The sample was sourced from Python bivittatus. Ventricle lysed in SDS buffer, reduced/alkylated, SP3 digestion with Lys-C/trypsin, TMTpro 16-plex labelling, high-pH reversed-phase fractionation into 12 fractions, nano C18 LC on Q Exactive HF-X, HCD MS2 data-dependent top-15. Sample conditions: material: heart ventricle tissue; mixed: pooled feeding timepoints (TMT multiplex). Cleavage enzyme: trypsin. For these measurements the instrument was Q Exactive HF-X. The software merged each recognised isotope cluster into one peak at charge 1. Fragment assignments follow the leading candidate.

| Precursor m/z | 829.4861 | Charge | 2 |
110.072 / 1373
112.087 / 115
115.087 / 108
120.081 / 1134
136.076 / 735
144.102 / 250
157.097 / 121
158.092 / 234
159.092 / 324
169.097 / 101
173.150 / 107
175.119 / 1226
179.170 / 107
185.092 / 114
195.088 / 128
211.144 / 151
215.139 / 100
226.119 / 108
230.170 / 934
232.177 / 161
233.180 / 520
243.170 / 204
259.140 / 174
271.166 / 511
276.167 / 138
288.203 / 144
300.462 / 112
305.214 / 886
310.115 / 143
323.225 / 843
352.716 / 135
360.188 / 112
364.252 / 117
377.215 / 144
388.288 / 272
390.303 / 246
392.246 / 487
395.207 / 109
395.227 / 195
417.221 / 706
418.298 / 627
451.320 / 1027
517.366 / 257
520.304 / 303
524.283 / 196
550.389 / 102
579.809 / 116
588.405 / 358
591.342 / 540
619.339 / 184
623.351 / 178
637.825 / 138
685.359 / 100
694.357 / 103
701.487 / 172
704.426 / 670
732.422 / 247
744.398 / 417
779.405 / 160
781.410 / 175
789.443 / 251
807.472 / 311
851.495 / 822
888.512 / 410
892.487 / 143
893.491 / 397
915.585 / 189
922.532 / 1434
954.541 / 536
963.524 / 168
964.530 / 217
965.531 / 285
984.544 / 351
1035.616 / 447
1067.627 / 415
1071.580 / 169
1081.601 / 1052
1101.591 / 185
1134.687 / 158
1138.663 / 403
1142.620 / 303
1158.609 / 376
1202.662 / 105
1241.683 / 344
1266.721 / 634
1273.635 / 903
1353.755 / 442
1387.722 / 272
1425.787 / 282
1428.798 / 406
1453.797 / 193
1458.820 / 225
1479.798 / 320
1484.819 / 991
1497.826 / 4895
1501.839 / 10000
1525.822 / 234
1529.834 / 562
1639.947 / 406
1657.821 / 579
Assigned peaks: 112.09 = Imm-R-NH3 | 120.08 = Imm-F | 158.09 = y1-NH3 | 175.12 = y1 | 259.14 = y2-NH3 | 276.17 = y2 | 305.21 = tag ion | 360.19 = y3-NH3 | 364.25 = a1 | 377.22 = y3 | 392.25 = b1 | 520.30 = b2 | 524.28 = y4 | 591.34 = b3 | 623.35 = y5 | 704.43 = b4 | 807.47 = y7 | 851.50 = b5 | 922.53 = b6 | 954.54 = y8 | 1035.62 = b7 | 1067.63 = y9 | 1134.69 = b8 | 1138.66 = y10 | 1266.72 = y11
Call: (tmtpro)-SQALFAIVFTTR (very strong)
Mods: a TMTpro tag on the N-terminus | Molecular formula: C71[13C]7H125N17[15N]2O20 | Theoretical neutral mass: 1656.9524 Da | Error: +3.2 ppm | Share of listed intensity explained: 23% | Backbone bonds with an ion: 11 of 11 | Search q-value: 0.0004 | Protein match: ER lumen protein-retaining receptor (KDELR1, A0A9F3VZH7) | Protein positions: 36-47 | Order taken from the database: none